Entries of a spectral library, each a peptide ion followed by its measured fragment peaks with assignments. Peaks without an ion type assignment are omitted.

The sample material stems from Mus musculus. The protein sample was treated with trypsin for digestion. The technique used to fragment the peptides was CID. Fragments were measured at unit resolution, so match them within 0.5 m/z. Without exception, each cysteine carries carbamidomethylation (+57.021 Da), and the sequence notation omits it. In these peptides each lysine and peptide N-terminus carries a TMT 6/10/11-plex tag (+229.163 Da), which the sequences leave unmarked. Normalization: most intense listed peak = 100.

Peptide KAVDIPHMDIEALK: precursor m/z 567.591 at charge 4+
    (376.20,20) = y1
    (377.16,4) = y1 M+1
    (407.40,15) = b7+++
    (436.90,17) = b4++
    (489.40,100) = y2 or b9+++
    (493.40,12) = b5++
    (527.05,43) = b10+++
    (560.25,19) = y3
    (561.33,6) = y3 M+1
    (563.09,7) = parent-H2O++++
    (593.72,76) = y8++ or b12+++
    (610.37,16) = b7++
    (631.47,18) = b13+++
    (689.24,17) = y4
    (690.28,4) = y4 M+1
    (698.51,6) = y10++
    (733.51,5) = b9++
    (802.26,5) = y5
    (917.28,4) = y6
    (918.36,2) = y6 M+1
Probability correct: 0.99

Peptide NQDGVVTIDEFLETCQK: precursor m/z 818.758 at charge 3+
    (376.25,45) = y1
    (504.29,44) = y2
    (664.20,30) = y3
    (724.40,44) = b11++
    (756.24,29) = y10++
    (780.81,76) = b12++
    (806.57,69) = y11++
    (842.26,24) = b6
    (845.43,38) = b13++
    (894.20,19) = y5
    (896.11,100) = b14++
    (1030.99,18) = b16-H2O++
    (1056.34,22) = b8 or y16++
Probability correct: 0.99